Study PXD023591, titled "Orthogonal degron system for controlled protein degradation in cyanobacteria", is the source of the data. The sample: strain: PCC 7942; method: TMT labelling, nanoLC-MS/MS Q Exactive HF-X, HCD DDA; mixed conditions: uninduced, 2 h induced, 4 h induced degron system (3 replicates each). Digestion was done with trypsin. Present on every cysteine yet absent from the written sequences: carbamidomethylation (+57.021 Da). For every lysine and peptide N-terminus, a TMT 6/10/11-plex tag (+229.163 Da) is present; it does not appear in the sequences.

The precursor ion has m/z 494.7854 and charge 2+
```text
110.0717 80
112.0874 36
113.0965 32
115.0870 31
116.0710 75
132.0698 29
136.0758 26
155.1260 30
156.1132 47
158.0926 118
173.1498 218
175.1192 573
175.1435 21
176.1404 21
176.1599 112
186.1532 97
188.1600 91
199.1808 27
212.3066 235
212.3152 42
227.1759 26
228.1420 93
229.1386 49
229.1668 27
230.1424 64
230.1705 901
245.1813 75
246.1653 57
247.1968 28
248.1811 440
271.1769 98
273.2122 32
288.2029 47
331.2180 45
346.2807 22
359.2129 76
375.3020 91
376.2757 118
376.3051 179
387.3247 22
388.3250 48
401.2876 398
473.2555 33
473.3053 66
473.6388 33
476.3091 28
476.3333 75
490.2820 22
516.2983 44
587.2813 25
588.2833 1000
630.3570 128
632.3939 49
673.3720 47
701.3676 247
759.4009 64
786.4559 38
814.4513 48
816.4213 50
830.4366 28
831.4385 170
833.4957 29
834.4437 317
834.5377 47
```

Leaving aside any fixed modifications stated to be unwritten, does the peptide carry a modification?
Modifications to report: none.

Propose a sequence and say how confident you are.
EGGDILR (near certain)

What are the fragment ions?
y1 175.1192, y2 288.2029, y3 401.2876, y6 630.3570, b1 359.2129, b3 473.2555, b4 588.2833, b5 701.3676, b6 814.4513, y1-NH3 158.0926, y2-NH3 271.1769, a1 331.2180, a5 673.3720, a6 786.4559, immonium R-NH3 112.0874, whole tag 230.1705